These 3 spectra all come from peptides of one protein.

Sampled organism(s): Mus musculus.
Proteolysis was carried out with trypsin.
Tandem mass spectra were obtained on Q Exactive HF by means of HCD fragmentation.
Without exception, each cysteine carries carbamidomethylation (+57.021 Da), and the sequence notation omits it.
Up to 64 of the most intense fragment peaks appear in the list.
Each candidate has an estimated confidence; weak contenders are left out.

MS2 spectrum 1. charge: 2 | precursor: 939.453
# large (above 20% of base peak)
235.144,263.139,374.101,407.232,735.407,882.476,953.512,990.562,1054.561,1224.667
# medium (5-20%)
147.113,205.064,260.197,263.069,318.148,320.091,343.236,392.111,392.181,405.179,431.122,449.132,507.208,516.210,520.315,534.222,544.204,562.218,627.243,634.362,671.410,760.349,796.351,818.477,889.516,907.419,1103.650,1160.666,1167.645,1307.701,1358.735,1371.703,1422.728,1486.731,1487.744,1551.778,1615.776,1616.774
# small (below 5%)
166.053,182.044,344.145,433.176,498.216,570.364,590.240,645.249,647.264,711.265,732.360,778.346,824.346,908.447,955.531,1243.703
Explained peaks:
mz,ion
147.113,y1
260.197,y2
407.232,y3
520.315,y4
634.362,y5
735.407,y6
882.476,y7
953.512,y8
1054.561,y9
1167.645,y10
1224.667,y11
1371.703,y12
1486.731,y13
1615.776,y14
263.139,b2
392.181,b3
507.208,b4
711.265,b6
824.346,b7
343.236,y3-CH4SO
570.364,y5-CH4SO
671.410,y6-CH4SO
818.477,y7-CH4SO
889.516,y8-CH4SO
990.562,y9-CH4SO
1103.650,y10-CH4SO
1160.666,y11-CH4SO
1307.701,y12-CH4SO
1422.728,y13-CH4SO
1551.778,y14-CH4SO
647.264,b6-CH4SO
760.349,b7-CH4SO
235.144,a2
796.351,a7
205.064,int M(+15.99)G
263.069,int DM(+15.99)
318.148,int M(+15.99)GL
320.091,int DM(+15.99)G
344.145,int VED
374.101,int EDM(+15.99)-H2O
392.111,int EDM(+15.99)
433.176,int DM(+15.99)GL
449.132,int EDM(+15.99)G
1487.744,y13 13C
1616.774,y14 13C
Interpretation: YVEDM(+15.99)GLTAFTNLM(+15.99)IK
How sure: 99%
Also possible: -

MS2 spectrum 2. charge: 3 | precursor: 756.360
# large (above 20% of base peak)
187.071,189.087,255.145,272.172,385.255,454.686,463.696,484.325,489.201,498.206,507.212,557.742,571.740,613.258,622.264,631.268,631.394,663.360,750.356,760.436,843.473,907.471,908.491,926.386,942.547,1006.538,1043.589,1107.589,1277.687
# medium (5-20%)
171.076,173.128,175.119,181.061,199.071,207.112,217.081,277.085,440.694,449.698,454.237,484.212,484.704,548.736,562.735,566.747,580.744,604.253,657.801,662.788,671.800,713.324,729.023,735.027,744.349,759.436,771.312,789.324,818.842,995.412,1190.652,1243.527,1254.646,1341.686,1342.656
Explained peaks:
mz,ion
175.119,y1
272.172,y2
385.255,y3
484.325,y4
631.394,y5
760.436,y6
907.471,y7
454.237,y7^2
1006.538,y8
1107.589,y9
1254.646,y10
1341.686,y11
217.081,b2
789.324,b7
926.386,b8
463.696,b8^2
507.212,b9^2
580.744,b10^2
631.268,b11^2
818.842,b14^2
255.145,y2-NH3
843.473,y7-CH4SO
1043.589,y9-CH4SO
1190.652,y10-CH4SO
1277.687,y11-CH4SO
199.071,b2-H2O
771.312,b7-H2O
454.686,b8-H2O^2
995.412,b9-H2O
498.206,b9-H2O^2
571.740,b10-H2O^2
1243.527,b11-H2O
622.264,b11-H2O^2
671.800,b12-H2O^2
189.087,a2
735.027,prec-CH4SO^3
750.356,prec-H2O^3
187.071,int GE
277.085,int M(+15.99)E
Interpretation: ESGEKEEHSFTVM(+15.99)EFVLPR
How sure: 99%
Also possible: -

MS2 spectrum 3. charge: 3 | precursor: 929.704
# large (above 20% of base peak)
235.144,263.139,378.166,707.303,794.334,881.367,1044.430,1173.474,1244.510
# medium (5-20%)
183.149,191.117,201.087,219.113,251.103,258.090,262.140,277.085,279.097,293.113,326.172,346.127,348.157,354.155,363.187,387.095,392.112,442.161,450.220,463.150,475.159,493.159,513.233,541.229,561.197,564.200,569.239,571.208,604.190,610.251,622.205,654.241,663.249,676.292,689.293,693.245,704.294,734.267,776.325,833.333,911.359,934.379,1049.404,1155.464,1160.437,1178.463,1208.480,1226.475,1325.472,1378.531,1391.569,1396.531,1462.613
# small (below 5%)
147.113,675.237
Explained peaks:
mz,ion
147.113,y1
262.140,y2
363.187,y3
450.220,y4
610.251,y5
707.303,y6
354.155,y6^2
794.334,y7
881.367,y8
1044.430,y9
1173.474,y10
1244.510,y11
1391.569,y12
1462.613,y13
263.139,b2
378.166,b3
541.229,b4
704.294,b5
833.333,b6
934.379,b7
1049.404,b8
1178.463,b9
1396.531,b11
689.293,y6-H2O
776.325,y7-H2O
1155.464,y10-H2O
1160.437,b9-H2O
235.144,a2
513.233,a4
191.117,int AF-CO
201.087,int AE
219.113,int AF
251.103,int YS
258.090,int PC
277.085,int EM(+15.99)
279.097,int YD
293.113,int YE
346.127,int ETD
348.157,int FAE
392.112,int DEM(+15.99)
442.161,int YDY
463.150,int DEM(+15.99)A
493.159,int TDEM(+15.99)
561.197,int PCSTD
Interpretation: VYDYYETDEM(+15.99)AFAEYSSPCSTDK
How sure: 99%
Also possible: -

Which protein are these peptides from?
Murinoglobulin-1 (Mug1, P28665).

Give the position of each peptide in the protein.
ESGEKEEHSFTVMEFVLPR (210-228), YVEDMGLTAFTNLMIK (660-675), VYDYYETDEMAFAEYSSPCSTDK (1451-1473).

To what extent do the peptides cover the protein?
They account for 58 of the protein's 1476 residues (4%).